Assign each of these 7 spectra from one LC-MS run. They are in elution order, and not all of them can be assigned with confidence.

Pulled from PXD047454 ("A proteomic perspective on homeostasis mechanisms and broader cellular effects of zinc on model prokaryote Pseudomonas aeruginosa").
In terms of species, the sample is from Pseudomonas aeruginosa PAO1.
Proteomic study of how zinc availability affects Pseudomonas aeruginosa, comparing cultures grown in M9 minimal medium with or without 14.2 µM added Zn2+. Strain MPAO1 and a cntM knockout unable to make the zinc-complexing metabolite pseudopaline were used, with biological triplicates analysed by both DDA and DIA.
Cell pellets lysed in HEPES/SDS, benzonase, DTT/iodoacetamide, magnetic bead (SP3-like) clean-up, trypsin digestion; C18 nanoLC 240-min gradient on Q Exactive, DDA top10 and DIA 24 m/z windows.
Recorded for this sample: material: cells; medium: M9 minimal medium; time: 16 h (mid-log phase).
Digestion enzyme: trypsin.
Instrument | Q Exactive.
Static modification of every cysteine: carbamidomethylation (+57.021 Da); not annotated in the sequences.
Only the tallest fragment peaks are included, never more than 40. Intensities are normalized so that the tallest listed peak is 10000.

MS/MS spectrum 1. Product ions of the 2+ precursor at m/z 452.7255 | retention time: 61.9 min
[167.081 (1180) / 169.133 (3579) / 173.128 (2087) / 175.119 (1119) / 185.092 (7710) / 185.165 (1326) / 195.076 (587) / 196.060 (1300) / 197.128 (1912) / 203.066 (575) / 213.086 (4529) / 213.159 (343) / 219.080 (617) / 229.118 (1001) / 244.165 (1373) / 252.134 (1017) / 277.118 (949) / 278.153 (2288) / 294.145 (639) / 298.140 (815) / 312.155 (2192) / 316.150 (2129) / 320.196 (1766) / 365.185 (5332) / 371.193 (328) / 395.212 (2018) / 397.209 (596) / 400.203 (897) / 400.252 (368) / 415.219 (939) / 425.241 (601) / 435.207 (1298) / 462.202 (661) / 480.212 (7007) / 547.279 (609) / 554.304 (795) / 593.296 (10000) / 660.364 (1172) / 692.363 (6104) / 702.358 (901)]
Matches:
* DPVIDSMK (prob. 99%)
Calculated monoisotopic mass: 903.4372 Da
Protein match: Chaperone protein HtpG (htpG, Q9I3C5)
Residues the ladder does not order: M7-K8
What each peak is:
int PV-CO 169.133
a2 185.092
int VI-CO 185.165
b2-H2O 195.076
int PV 197.128
int DS 203.066
b2 213.086
int VI 213.159
int SM 219.080
int ID 229.118
y2 278.153
b3-H2O 294.145
int IDS-H2O 298.140
b3 312.155
int IDS 316.150
y3 365.185
y7++ 395.212
int VIDS 415.219
b4 425.241
y4-H2O 462.202
y4 480.212
y5 593.296
y6 692.363

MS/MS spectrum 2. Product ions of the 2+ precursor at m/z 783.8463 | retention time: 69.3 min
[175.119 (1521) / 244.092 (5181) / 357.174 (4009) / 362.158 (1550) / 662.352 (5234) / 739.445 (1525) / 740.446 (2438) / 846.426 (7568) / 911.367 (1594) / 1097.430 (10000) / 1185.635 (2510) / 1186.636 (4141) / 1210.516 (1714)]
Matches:
* LDQLGEQCSMTER (prob. 90%)
Calculated monoisotopic mass: 1565.6814 Da
Protein match: Ribonuclease R (rnr, Q9HUM7)
Residues the ladder does not order: L1-Q3, G5-E6, Q7-E12
What each peak is:
y1 175.119
b3 357.174
y7 911.367
y9 1097.430
y10 1210.516

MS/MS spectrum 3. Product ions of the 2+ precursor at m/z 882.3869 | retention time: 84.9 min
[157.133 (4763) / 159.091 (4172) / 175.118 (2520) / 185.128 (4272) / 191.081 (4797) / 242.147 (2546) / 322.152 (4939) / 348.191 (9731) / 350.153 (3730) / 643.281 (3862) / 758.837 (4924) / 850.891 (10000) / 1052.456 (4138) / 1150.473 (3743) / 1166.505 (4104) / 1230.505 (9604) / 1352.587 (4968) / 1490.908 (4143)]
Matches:
* AIYWNDDDKGM(+15.99)TYR (prob. 90%)
Calculated monoisotopic mass: 1762.7621 Da
Protein match: Elongation factor G 1 (fusA, Q9HWD2)
Residues the ladder does not order: A1-I2, N5-K9, G10-Y13
What each peak is:
a2 157.133
Imm-W 159.091
y1 175.118
b2 185.128
b3 348.191
y5 643.281
y9-CH4SO 1052.456
y10-CH4SO 1166.505
y10 1230.505
y11-CH4SO 1352.587

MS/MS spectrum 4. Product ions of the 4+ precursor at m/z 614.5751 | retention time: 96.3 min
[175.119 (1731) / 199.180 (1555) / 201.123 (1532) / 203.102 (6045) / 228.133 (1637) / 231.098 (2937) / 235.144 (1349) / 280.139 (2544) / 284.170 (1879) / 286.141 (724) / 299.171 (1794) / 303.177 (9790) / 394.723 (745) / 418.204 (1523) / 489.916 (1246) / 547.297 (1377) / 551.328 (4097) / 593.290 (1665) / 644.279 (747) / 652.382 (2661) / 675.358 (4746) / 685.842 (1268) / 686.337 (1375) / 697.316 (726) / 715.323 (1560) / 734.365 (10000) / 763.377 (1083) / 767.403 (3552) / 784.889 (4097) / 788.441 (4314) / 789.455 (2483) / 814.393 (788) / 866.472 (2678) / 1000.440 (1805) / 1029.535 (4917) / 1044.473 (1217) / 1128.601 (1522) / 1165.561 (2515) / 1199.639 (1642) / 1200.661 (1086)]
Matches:
* AAHPGLQLVTPGIRPAGSAQDDQR (prob. 90%)
Calculated monoisotopic mass: 2454.2728 Da
Protein match: Orotidine 5'-phosphate decarboxylase (pyrF, Q59654)
Residues the ladder does not order: A1-H3, P4-L6, G12-R14, P15-D21
What each peak is:
y1 175.119
int VT 201.123
b3 280.139
int GLQ 299.171
y2 303.177
b8++ 394.723
y3 418.204
y14+++ 489.916
b6 547.297
b7 675.358
y13++ 685.842
y13++ isotope 686.337
y14++ 734.365
y15++ 784.889
b8 788.441
y10 1044.473

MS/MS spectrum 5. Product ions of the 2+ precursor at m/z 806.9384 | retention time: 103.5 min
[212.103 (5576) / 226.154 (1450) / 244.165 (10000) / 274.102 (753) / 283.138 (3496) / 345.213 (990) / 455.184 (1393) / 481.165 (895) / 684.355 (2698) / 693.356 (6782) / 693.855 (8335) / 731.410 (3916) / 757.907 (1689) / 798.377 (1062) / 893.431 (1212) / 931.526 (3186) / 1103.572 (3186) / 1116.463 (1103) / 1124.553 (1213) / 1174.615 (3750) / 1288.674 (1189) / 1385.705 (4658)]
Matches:
* VKPNAGDTVAAIMTPK (prob. 99%)
Calculated monoisotopic mass: 1611.8654 Da
Protein match: Inosine-5'-monophosphate dehydrogenase (guaB, Q9HXM5)
Residues the ladder does not order: V1-K2, P3-N4, G6-D7, T8-V9, A10-M13, P15-K16
What each peak is:
int PN 212.103
y2-H2O 226.154
y2 244.165
int GDT 274.102
int PNA 283.138
y3 345.213
int PNAGD 455.184
y14-H2O++ 684.355
y14++ 693.356
y14++ isotope 693.855
y7 731.410
y9 931.526
y11 1103.572
y12 1174.615
y14 1385.705

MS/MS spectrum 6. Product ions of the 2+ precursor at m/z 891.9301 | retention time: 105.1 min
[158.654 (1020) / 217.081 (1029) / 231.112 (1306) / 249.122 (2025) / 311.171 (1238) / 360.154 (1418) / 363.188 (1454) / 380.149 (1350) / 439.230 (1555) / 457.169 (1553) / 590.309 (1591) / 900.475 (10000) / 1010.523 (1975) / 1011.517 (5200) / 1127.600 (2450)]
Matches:
* EFTDYVQPNVQVSEK (prob. 90%)
Calculated monoisotopic mass: 1781.8472 Da
Protein match: Probable TonB-dependent receptor (PA5505, Q9HT68)
Residues the ladder does not order: E1-Y5, V6-Q7, P8-V10, Q11-V12, S13-K15
What each peak is:
int TD 217.081
a2 249.122
int PNV 311.171
b3-H2O 360.154
y3 363.188
int VQPN 439.230
y5 590.309
y8 900.475
y9-H2O 1010.523
y9-NH3 1011.517
y10 1127.600

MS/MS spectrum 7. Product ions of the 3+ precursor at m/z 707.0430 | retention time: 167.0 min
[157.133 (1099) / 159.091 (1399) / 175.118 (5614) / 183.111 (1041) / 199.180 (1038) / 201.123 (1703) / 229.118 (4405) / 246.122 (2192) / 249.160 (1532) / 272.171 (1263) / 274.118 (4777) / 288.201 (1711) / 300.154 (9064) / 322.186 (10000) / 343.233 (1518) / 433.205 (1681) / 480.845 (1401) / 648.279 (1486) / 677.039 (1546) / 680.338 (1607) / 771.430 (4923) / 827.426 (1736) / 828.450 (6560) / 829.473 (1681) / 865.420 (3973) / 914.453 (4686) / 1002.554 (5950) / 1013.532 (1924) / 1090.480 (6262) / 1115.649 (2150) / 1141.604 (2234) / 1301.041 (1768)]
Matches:
* HSLDGGIQGLAELGPAVSELR (prob. 65%)
* HSLDGGIQGIAELGPAVSELR (prob. 20%)
What each peak is (best match):
y1 175.118
y2 288.201
int ELG 300.154
b9++ 433.205
b7 680.338
y7 771.430
y8 828.450
b9 865.420
y11 1141.604